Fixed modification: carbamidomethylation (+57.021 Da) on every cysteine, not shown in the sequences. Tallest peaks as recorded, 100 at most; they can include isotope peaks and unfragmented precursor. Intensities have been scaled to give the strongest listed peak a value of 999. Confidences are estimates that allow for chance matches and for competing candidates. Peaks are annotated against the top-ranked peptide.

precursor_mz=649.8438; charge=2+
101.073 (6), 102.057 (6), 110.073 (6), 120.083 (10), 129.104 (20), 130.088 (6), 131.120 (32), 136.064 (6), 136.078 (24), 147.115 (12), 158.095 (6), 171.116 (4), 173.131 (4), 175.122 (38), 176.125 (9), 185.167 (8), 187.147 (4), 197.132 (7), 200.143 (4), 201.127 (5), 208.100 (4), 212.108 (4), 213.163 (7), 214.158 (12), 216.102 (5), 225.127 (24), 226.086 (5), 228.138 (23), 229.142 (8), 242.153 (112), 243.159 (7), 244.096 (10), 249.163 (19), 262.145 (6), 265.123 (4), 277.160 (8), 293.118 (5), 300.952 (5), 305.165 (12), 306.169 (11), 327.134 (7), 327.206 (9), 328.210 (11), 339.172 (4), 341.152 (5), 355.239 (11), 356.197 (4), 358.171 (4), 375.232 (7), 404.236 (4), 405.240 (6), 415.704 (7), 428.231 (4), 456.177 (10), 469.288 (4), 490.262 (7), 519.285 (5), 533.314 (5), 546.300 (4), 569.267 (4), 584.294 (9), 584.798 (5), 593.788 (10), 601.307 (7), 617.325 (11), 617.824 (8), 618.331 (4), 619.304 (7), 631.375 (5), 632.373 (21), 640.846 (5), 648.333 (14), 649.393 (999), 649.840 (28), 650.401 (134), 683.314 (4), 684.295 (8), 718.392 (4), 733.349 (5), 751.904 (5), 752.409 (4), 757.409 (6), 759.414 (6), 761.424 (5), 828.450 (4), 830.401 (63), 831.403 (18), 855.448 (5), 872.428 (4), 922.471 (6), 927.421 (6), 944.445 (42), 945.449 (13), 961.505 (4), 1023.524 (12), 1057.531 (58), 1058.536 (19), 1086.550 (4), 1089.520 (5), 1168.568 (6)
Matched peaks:
- 147.115: y1
- 262.145: y2
- 375.232: y3
- 490.262: y4
- 619.304: y5
- 733.349: y6
- 830.401: y7
- 415.704: y7++
- 944.445: y8
- 1057.531: y9
- 242.153: b2
- 355.239: b3
- 469.288: b4
- 129.104: y1-H2O
- 130.088: y1-NH3
- 358.171: y6-H2O++
- 927.421: y8-NH3
- 1168.568: y10-NH3
- 584.294: y10-H2O++
- 225.127: b2-NH3
- 214.158: a2
- 649.840: precursor++
- 341.152: PNE internal
- 356.197: QIN internal
- 456.177: PNED internal
- 569.267: PNEDI internal
- 684.295: PNEDID internal
- 101.073: imm. Q
- 102.057: imm. E
- 243.159: b2 isotope
- 584.798: y10-H2O++ isotope
- 831.403: y7 isotope
- 945.449: y8 isotope
- 1058.536: y9 isotope
Likeliest peptide: IQINPNEDIDK (prob. 0.99)
Modifications: none; Elemental formula: C55H91N15O21; Calculated monoisotopic mass: 1297.6514 Da; Precursor error: +16.7 ppm; Explained intensity: 25%; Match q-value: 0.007; From protein: Mechanosensitive ion channel family protein (mscT, A0A291BZ52); Order taken from the database: I1-Q2
Looks chimeric with: YLTYNVEAAQK, 2+, precursor 650.34. Ions: b2 277.160, y5 546.300, y7 759.414, y8 922.471, y9 1023.524

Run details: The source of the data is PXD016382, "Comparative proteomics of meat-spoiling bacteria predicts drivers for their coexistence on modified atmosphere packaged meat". Sample details: material: bacterial cells; medium: meat simulation medium; time: exponential growth phase. Digest: trypsin. These are HCD spectra acquired on Q Exactive HF-X.